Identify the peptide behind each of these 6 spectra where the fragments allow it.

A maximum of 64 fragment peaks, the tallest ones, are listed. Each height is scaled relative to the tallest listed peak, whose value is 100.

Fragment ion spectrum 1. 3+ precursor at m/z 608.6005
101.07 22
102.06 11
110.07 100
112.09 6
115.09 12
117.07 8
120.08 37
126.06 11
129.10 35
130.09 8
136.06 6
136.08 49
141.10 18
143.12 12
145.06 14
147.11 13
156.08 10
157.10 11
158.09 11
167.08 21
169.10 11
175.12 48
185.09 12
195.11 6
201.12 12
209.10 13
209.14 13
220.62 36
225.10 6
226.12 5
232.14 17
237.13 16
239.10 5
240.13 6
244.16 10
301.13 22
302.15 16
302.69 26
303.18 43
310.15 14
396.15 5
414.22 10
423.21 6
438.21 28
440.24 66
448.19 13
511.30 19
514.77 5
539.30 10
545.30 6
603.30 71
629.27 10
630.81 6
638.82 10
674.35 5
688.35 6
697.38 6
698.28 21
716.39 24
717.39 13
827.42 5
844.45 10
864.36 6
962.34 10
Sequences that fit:
- SGPSHYS[Phospho]PSQLYHAGR (high)
Chemical formula: C76H111N24O27P; Theoretical neutral mass: 1822.7788 Da; Precursor error: +0.5 ppm; Taxon: Neurospora crassa
Assignments:
101.07 22 Imm-Q
102.06 11 ?
110.07 100 Imm-H
112.09 6 Imm-R-NH3
115.09 12 ?
117.07 8 a2
120.08 37 ?
126.06 11 ?
129.10 35 ?
130.09 8 ?
136.06 6 ?
136.08 49 Imm-Y
141.10 18 ?
143.12 12 ?
145.06 14 b2
147.11 13 ?
156.08 10 ?
157.10 11 int. PS-CO
158.09 11 y1-NH3
167.08 21 int. PS-H2O
169.10 11 ?
175.12 48 y1
185.09 12 int. PS
195.11 6 ?
201.12 12 ?
209.10 13 int. HA
209.14 13 ?
220.62 36 y4++
225.10 6 int. SH
226.12 5 ?
232.14 17 y2
237.13 16 ?
239.10 5 ?
240.13 6 ?
244.16 10 ?
301.13 22 int. HY
302.15 16 y5++
302.69 26 ?
303.18 43 y3
310.15 14 ?
396.15 5 ?
414.22 10 y7-NH3++
423.21 6 y4-NH3
438.21 28 ?
440.24 66 y4
448.19 13 b5-H2O
511.30 19 ?
514.77 5 y9++
539.30 10 ?
545.30 6 ?
603.30 71 y5
629.27 10 b6
630.81 6 y11-H3PO4++
638.82 10 ?
674.35 5 ?
688.35 6 ?
697.38 6 ?
698.28 21 ?
716.39 24 y6
717.39 13 ?
827.42 5 y7-NH3
844.45 10 y7
864.36 6 ?
962.34 10 b9-H2O

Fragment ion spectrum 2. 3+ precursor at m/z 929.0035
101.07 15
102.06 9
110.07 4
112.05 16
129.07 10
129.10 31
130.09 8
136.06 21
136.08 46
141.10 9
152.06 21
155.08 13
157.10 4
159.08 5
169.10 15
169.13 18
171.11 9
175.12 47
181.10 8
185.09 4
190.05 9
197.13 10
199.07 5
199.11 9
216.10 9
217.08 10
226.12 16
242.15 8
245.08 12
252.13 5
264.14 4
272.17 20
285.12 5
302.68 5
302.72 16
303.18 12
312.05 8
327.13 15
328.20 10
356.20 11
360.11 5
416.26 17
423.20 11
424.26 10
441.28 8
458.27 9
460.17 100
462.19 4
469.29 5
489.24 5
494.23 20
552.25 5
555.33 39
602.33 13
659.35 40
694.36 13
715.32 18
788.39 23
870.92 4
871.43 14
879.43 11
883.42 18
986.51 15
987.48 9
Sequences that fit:
- GAASS[Phospho]GVEDEDDDYDEDM[Oxidation]EGGELQR (very low)
- GAAS[Phospho]SGVEDEDDDYDEDM[Oxidation]EGGELQR (very low)
- GAASSGVEDEDDDY[Phospho]DEDM[Oxidation]EGGELQR (very low)
Same sequence; the site is what is uncertain.
Taxon: Neurospora crassa
Assignments (first sequence):
101.07 15 a2
102.06 9 Imm-E
110.07 4 ?
112.05 16 ?
129.07 10 b2
129.10 31 ?
130.09 8 ?
136.06 21 ?
136.08 46 Imm-Y
141.10 9 ?
152.06 21 ?
155.08 13 ?
157.10 4 ?
159.08 5 ?
169.10 15 ?
169.13 18 ?
171.11 9 ?
175.12 47 y1
181.10 8 ?
185.09 4 ?
190.05 9 ?
197.13 10 ?
199.07 5 ?
199.11 9 ?
216.10 9 ?
217.08 10 ?
226.12 16 ?
242.15 8 ?
245.08 12 ?
252.13 5 ?
264.14 4 ?
272.17 20 ?
285.12 5 ?
302.68 5 ?
302.72 16 ?
303.18 12 y2
312.05 8 ?
327.13 15 ?
328.20 10 ?
356.20 11 ?
360.11 5 int. DED
416.26 17 y3
423.20 11 ?
424.26 10 ?
441.28 8 ?
458.27 9 ?
460.17 100 ?
462.19 4 ?
469.29 5 ?
489.24 5 ?
494.23 20 ?
552.25 5 ?
555.33 39 ?
602.33 13 y5
659.35 40 y6
694.36 13 ?
715.32 18 ?
788.39 23 y7
870.92 4 ?
871.43 14 y8-CH4SO
879.43 11 ?
883.42 18 ?
986.51 15 ?
987.48 9 ?

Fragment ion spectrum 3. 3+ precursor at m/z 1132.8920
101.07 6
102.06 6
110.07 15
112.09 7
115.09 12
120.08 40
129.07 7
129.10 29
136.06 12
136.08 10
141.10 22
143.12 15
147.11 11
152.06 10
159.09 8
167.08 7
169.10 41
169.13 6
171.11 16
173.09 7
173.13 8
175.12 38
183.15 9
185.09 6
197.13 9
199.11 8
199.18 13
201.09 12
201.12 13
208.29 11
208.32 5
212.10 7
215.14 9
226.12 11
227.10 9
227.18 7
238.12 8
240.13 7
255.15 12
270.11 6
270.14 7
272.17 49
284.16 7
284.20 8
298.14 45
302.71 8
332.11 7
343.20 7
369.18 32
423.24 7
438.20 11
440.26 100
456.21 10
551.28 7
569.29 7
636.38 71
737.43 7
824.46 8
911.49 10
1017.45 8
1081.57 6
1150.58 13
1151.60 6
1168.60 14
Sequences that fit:
- GIITDDAFDSITSLLPAEASLSS[Phospho]TSSTPVPAPR (low)
- GIITDDAFDSITSLLPAEASLSST[Phospho]SSTPVPAPR (very low)
- GIITDDAFDSITSLLPAEASLS[Phospho]STSSTPVPAPR (very low)
Same sequence; the site is what is uncertain.
Taxon: Neurospora crassa
Assignments (first sequence):
101.07 6 ?
102.06 6 Imm-E
110.07 15 ?
112.09 7 Imm-R-NH3
115.09 12 ?
120.08 40 Imm-F
129.07 7 ?
129.10 29 ?
136.06 12 ?
136.08 10 ?
141.10 22 int. PA-CO
143.12 15 a2
147.11 11 ?
152.06 10 ?
159.09 8 ?
167.08 7 ?
169.10 41 int. PA
169.13 6 int. PV-CO
171.11 16 b2
173.09 7 int. AE-CO
173.13 8 int. SI-CO
175.12 38 y1
183.15 9 ?
185.09 6 ?
197.13 9 int. PV
199.11 8 int. TP
199.18 13 int. II-CO
201.09 12 int. AE
201.12 13 int. SI
208.29 11 ?
208.32 5 ?
212.10 7 ?
215.14 9 int. IT
226.12 11 ?
227.10 9 ?
227.18 7 int. II
238.12 8 ?
240.13 7 ?
255.15 12 y2-NH3
270.11 6 ?
270.14 7 ?
272.17 49 y2
284.16 7 ?
284.20 8 b3
298.14 45 int. PAE
302.71 8 ?
332.11 7 ?
343.20 7 y3
369.18 32 int. PAEA
423.24 7 y4-NH3
438.20 11 ?
440.26 100 y4
456.21 10 int. PAEAS
551.28 7 ?
569.29 7 int. PAEASL
636.38 71 y6
737.43 7 y7
824.46 8 y8
911.49 10 y9
1017.45 8 b10-H2O
1081.57 6 y11-H3PO4
1150.58 13 ?
1151.60 6 ?
1168.60 14 y12-H3PO4

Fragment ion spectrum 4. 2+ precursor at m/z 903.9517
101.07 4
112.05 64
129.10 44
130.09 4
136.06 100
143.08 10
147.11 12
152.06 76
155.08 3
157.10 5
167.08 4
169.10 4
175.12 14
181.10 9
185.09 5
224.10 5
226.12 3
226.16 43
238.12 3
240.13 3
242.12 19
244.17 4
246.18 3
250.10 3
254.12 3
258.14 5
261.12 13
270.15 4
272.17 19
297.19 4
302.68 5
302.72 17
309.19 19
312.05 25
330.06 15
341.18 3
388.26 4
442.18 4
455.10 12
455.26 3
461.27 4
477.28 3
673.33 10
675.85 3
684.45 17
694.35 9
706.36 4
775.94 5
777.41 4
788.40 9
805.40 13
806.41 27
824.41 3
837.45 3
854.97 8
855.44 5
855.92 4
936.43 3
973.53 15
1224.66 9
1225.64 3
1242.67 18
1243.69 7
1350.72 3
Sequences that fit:
- TGT[Phospho]PKPATPVAGTSTNVK (fairly high)
- T[Phospho]GTPKPATPVAGTSTNVK (very low)
Same sequence; the site is what is uncertain.
Chemical formula: C74H128N21O29P; Theoretical neutral mass: 1805.8924 Da; Precursor error: -2.0 ppm; Taxon: Neurospora crassa
Assignments (first sequence):
101.07 4 ?
112.05 64 ?
129.10 44 y1-H2O
130.09 4 y1-NH3
136.06 100 ?
143.08 10 ?
147.11 12 y1
152.06 76 ?
155.08 3 ?
157.10 5 ?
167.08 4 ?
169.10 4 ?
175.12 14 ?
181.10 9 ?
185.09 5 ?
224.10 5 ?
226.12 3 ?
226.16 43 ?
238.12 3 ?
240.13 3 ?
242.12 19 b3-H3PO4
244.17 4 ?
246.18 3 y2
250.10 3 ?
254.12 3 ?
258.14 5 ?
261.12 13 ?
270.15 4 ?
272.17 19 ?
297.19 4 ?
302.68 5 ?
302.72 17 ?
309.19 19 ?
312.05 25 ?
330.06 15 ?
341.18 3 ?
388.26 4 ?
442.18 4 ?
455.10 12 ?
455.26 3 ?
461.27 4 y4
477.28 3 ?
673.33 10 ?
675.85 3 ?
684.45 17 ?
694.35 9 ?
706.36 4 y7
775.94 5 y16-H3PO4++
777.41 4 y8
788.40 9 ?
805.40 13 ?
806.41 27 ?
824.41 3 ?
837.45 3 ?
854.97 8 parent-H3PO4++
855.44 5 ?
855.92 4 ?
936.43 3 ?
973.53 15 y10
1224.66 9 y13-H2O
1225.64 3 y13-NH3
1242.67 18 y13
1243.69 7 ?
1350.72 3 ?

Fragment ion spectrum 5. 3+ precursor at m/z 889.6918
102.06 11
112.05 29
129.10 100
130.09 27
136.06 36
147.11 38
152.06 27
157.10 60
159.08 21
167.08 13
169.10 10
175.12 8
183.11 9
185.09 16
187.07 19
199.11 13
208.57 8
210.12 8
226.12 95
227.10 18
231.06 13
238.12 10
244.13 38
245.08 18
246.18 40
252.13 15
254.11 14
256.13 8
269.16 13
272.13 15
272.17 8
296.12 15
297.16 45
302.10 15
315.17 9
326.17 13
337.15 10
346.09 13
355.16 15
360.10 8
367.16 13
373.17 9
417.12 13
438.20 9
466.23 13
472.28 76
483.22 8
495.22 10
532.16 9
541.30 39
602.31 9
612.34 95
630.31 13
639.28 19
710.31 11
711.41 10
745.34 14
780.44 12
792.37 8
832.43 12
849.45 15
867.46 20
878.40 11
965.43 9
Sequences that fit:
- GVSAPSSTTGVDADDDESS[Phospho]VAS[Phospho]PEVK (medium)
- GVSAPSSTTGVDADDDES[Phospho]SVAS[Phospho]PEVK (very low)
Same sequence; the site is what is uncertain.
Taxon: Neurospora crassa
Assignments (first sequence):
102.06 11 Imm-E
112.05 29 ?
129.10 100 a2
130.09 27 y1-NH3
136.06 36 ?
147.11 38 y1
152.06 27 ?
157.10 60 b2
159.08 21 int. SA
167.08 13 int. PS-H2O
169.10 10 int. AP
175.12 8 ?
183.11 9 ?
185.09 16 int. PS
187.07 19 int. DA
199.11 13 int. PE-CO
208.57 8 ?
210.12 8 ?
226.12 95 b3-H2O
227.10 18 int. PE
231.06 13 int. DD
238.12 10 int. SAP-H2O
244.13 38 b3
245.08 18 int. DE
246.18 40 y2
252.13 15 ?
254.11 14 int. PSS-H2O
256.13 8 int. SAP
269.16 13 ?
272.13 15 int. PSS
272.17 8 ?
296.12 15 ?
297.16 45 b4-H2O
302.10 15 int. DAD
315.17 9 b4
326.17 13 int. PEV
337.15 10 ?
346.09 13 int. DDD
355.16 15 ?
360.10 8 int. DDE
367.16 13 ?
373.17 9 int. PSST
417.12 13 int. DADD
438.20 9 ?
466.23 13 ?
472.28 76 y4
483.22 8 y9-H3PO4++
495.22 10 ?
532.16 9 ?
541.30 39 y5-H3PO4
602.31 9 ?
612.34 95 y6-H3PO4
630.31 13 ?
639.28 19 y5
710.31 11 y6
711.41 10 y7-H3PO4
745.34 14 ?
780.44 12 ?
792.37 8 ?
832.43 12 ?
849.45 15 ?
867.46 20 ?
878.40 11 y8-H3PO4
965.43 9 y9-H3PO4

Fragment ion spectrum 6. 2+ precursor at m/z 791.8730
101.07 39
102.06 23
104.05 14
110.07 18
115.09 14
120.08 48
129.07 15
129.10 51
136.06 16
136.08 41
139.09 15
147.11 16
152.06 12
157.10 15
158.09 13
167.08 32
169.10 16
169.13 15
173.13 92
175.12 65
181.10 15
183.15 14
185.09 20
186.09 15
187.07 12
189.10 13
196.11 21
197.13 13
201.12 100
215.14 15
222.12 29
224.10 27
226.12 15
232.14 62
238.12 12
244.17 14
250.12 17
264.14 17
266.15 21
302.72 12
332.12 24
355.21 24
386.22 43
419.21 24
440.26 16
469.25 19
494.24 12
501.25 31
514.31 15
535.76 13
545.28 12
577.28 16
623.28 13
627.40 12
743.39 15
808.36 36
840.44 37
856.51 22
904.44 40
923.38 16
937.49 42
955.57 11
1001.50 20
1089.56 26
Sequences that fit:
- SLLTS[Phospho]PPSGMLPM[Oxidation]R (medium)
- SLLT[Phospho]SPPSGMLPM[Oxidation]R (very low)
- SLLTS[Phospho]PPSGM[Oxidation]LPMR (very low)
Same sequence; the site is what is uncertain.
Taxon: Neurospora crassa
Assignments (first sequence):
101.07 39 ?
102.06 23 ?
104.05 14 Imm-M
110.07 18 ?
115.09 14 ?
120.08 48 ?
129.07 15 ?
129.10 51 ?
136.06 16 ?
136.08 41 ?
139.09 15 ?
147.11 16 ?
152.06 12 ?
157.10 15 ?
158.09 13 y1-NH3
167.08 32 ?
169.10 16 ?
169.13 15 ?
173.13 92 a2
175.12 65 y1
181.10 15 ?
183.15 14 ?
185.09 20 ?
186.09 15 ?
187.07 12 ?
189.10 13 ?
196.11 21 ?
197.13 13 ?
201.12 100 b2
215.14 15 ?
222.12 29 ?
224.10 27 ?
226.12 15 ?
232.14 62 ?
238.12 12 ?
244.17 14 ?
250.12 17 ?
264.14 17 ?
266.15 21 ?
302.72 12 ?
332.12 24 ?
355.21 24 y3-CH4SO
386.22 43 ?
419.21 24 y3
440.26 16 ?
469.25 19 y9-CH4SO++
494.24 12 ?
501.25 31 y9++
514.31 15 ?
535.76 13 y10-H3PO4++
545.28 12 ?
577.28 16 ?
623.28 13 ?
627.40 12 ?
743.39 15 y7-CH4SO
808.36 36 ?
840.44 37 y8-CH4SO
856.51 22 ?
904.44 40 y8
923.38 16 ?
937.49 42 y9-CH4SO
955.57 11 ?
1001.50 20 y9
1089.56 26 ?

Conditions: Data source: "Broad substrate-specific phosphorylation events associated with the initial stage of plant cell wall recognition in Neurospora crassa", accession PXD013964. The biological source of the sample is Neurospora crassa. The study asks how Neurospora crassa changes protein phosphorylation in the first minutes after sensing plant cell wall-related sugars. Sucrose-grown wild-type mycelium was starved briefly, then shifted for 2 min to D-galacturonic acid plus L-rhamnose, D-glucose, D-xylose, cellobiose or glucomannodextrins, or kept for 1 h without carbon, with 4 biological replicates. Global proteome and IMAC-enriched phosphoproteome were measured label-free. Proteins were cut into peptides with trypsin. Instrument of acquisition: Q Exactive.